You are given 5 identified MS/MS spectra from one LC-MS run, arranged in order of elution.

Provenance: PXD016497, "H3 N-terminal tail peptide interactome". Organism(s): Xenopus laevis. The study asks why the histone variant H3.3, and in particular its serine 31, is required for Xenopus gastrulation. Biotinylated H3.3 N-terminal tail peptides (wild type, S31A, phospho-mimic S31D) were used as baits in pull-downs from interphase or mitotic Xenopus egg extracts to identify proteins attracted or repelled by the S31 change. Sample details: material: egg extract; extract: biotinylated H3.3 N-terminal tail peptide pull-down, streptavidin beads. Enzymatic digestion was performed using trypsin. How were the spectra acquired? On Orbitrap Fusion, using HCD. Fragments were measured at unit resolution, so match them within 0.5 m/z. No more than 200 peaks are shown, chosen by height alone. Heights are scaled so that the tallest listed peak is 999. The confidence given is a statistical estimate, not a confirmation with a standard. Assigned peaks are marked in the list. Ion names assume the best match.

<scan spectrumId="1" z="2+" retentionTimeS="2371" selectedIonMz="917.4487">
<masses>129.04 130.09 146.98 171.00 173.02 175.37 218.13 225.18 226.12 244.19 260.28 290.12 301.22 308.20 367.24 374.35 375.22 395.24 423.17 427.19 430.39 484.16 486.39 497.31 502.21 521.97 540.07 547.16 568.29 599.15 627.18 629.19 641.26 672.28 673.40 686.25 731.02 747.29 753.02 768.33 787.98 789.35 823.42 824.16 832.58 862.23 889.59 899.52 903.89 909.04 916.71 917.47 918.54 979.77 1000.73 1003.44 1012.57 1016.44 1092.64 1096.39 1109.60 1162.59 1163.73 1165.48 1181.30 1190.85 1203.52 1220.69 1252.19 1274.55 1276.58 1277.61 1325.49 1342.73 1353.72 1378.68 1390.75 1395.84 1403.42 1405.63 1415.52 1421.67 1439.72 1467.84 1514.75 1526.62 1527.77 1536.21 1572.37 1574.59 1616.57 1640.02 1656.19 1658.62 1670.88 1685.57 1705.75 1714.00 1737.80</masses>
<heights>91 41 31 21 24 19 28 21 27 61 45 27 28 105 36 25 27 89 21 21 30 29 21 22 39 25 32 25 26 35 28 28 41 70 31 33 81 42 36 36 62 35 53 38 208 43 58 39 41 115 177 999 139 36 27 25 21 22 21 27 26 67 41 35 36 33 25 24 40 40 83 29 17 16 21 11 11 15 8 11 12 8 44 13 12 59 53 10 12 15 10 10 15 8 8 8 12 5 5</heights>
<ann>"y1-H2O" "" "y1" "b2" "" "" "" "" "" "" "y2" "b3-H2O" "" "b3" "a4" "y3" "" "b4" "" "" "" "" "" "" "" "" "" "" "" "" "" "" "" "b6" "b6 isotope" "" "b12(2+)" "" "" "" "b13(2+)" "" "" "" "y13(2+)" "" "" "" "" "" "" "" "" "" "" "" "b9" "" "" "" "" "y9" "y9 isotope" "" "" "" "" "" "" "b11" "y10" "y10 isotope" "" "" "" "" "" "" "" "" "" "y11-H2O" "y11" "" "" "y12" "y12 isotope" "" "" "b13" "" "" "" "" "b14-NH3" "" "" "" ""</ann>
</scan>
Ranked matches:
* AVHSYNPKDFDWNLK: 99%
Precursor mass error: -0.9 ppm
Protein: YTH domain-containing family protein (ythdf1.S, A0A974BTF5)

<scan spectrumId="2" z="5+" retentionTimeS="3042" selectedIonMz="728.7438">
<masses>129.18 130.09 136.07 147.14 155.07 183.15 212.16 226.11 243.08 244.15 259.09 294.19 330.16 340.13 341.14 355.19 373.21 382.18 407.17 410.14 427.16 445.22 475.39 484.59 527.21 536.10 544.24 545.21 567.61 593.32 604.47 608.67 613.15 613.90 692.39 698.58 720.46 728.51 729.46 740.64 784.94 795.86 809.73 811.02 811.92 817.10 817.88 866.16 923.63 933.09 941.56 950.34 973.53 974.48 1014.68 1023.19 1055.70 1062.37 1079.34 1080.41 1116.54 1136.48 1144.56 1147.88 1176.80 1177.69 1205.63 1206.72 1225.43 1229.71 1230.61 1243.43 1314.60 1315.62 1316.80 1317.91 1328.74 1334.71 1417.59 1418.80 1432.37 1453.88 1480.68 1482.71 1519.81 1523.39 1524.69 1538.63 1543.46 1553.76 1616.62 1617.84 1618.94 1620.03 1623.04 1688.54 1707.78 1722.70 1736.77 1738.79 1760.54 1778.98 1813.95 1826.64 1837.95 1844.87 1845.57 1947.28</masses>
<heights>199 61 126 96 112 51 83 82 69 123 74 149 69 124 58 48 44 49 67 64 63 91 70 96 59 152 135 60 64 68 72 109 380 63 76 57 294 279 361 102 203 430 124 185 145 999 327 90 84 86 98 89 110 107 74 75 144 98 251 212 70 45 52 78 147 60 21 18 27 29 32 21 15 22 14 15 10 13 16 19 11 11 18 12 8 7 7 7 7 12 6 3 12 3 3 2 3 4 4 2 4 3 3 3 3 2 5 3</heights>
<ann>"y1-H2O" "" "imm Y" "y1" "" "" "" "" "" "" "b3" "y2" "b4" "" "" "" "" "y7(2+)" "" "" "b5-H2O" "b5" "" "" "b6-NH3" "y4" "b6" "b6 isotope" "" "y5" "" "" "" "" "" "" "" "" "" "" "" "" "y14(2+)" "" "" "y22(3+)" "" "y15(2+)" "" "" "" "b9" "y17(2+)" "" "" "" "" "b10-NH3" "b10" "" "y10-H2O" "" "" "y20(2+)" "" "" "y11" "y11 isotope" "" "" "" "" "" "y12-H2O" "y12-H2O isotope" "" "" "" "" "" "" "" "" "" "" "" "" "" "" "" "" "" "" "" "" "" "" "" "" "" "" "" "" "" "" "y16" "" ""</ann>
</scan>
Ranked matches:
* SGNADVYENEIPGGQYTNLHFQAHSM[Oxidation]GLGNKFK: 99%
Precursor mass error: -0.6 ppm

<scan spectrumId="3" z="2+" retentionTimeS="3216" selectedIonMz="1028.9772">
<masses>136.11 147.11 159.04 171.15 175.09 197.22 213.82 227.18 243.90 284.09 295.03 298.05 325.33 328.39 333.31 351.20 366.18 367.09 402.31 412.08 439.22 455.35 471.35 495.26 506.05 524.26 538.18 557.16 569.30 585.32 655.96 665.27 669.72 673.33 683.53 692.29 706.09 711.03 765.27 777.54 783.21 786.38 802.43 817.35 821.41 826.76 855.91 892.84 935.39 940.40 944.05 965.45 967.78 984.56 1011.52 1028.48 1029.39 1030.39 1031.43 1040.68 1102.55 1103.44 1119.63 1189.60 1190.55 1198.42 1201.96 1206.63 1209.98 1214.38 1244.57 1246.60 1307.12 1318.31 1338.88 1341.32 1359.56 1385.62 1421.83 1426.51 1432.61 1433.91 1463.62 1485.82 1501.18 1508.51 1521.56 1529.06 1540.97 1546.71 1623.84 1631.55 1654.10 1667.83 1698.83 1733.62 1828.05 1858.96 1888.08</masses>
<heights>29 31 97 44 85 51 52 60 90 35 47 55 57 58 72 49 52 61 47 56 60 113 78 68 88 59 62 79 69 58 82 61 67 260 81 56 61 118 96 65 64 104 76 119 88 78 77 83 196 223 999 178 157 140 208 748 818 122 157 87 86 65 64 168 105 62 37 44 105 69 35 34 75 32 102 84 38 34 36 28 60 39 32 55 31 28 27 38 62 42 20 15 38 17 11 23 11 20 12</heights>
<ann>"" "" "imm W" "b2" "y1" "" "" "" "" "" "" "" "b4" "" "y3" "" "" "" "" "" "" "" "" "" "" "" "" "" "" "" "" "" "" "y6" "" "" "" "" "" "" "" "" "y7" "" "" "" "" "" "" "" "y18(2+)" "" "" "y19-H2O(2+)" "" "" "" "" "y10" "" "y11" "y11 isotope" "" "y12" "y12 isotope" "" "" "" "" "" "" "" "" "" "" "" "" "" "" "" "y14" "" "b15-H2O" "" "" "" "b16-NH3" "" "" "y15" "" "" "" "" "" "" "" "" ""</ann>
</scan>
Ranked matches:
* AVPGWNNESAGATEPGWGTR: 99%
Precursor mass error: -0.0 ppm
Protein: Trinucleotide repeat-containing gene 6B protein isoform X1 (tnrc6b.L, A0A8J0V3F5)

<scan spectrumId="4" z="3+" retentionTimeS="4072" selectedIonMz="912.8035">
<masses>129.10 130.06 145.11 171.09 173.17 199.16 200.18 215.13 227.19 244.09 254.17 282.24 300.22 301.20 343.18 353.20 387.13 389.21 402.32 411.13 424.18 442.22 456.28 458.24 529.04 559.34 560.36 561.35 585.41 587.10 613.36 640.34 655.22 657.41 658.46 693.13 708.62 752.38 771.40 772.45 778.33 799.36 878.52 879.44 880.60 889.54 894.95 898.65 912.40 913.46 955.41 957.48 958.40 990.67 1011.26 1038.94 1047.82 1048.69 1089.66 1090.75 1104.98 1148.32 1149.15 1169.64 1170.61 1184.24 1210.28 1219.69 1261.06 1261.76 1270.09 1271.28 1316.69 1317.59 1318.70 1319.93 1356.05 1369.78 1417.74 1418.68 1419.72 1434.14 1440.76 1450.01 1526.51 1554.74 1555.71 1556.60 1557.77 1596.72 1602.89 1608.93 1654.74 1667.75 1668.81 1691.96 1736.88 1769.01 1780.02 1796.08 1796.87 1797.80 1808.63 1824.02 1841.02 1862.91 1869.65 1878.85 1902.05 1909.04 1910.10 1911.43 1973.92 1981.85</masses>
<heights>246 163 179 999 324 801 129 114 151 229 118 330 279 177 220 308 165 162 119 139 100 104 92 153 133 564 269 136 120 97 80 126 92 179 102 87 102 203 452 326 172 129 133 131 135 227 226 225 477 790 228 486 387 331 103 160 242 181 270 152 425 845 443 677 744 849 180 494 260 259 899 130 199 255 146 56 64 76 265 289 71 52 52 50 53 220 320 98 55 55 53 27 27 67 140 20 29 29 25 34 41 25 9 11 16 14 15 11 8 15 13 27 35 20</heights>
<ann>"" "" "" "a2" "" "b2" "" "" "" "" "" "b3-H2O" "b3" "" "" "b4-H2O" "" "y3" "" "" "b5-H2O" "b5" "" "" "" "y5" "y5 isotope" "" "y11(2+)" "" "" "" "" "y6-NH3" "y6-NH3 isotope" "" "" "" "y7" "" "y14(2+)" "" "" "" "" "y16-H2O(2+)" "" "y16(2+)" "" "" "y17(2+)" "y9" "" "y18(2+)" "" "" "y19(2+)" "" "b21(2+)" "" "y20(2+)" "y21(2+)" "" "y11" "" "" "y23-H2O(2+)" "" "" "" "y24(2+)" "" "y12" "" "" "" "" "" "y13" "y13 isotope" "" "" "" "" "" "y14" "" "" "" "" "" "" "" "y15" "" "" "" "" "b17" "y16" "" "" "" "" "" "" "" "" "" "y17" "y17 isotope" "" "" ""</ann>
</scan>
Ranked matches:
* VVTAASNNAIQLHTFPDGEPDGILTR: 99%
Precursor mass error: +0.3 ppm

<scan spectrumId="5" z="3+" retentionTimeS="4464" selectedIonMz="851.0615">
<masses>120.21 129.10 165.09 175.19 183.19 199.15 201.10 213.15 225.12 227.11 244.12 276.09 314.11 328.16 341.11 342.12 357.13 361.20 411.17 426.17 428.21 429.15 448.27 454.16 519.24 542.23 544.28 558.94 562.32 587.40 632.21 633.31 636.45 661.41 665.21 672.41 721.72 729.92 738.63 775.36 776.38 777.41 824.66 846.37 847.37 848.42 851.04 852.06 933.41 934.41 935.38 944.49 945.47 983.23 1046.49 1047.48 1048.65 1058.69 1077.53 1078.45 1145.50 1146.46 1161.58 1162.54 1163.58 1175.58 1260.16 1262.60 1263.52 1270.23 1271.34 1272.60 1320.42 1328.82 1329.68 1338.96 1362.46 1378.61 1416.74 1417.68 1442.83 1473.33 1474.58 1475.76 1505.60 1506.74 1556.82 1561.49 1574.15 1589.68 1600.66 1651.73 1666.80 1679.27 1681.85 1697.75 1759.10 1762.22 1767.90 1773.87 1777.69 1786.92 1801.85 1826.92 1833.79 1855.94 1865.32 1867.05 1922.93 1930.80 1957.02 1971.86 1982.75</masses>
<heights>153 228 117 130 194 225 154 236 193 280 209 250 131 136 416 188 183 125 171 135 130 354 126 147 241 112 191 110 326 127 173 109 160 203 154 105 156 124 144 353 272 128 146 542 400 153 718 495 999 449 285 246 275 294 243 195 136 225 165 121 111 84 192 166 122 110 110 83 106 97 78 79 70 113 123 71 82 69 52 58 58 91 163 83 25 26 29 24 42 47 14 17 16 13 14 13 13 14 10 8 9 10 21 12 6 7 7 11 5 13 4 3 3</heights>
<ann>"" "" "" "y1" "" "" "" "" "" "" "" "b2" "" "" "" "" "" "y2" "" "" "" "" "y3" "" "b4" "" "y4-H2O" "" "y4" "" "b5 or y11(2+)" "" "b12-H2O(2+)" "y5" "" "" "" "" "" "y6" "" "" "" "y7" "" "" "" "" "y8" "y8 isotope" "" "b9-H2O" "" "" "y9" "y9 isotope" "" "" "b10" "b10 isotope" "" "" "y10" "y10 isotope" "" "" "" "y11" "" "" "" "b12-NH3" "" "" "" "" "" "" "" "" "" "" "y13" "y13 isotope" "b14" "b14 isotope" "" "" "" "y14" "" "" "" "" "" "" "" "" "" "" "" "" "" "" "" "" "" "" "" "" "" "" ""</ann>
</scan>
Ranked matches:
* FQNEIGSSVDPDTDLSANVNSWR: 99%
Precursor mass error: +0.2 ppm
Protein: TRAF-type zinc finger domain-containing protein 1 (trafd1.L, A0A1L8I1A6)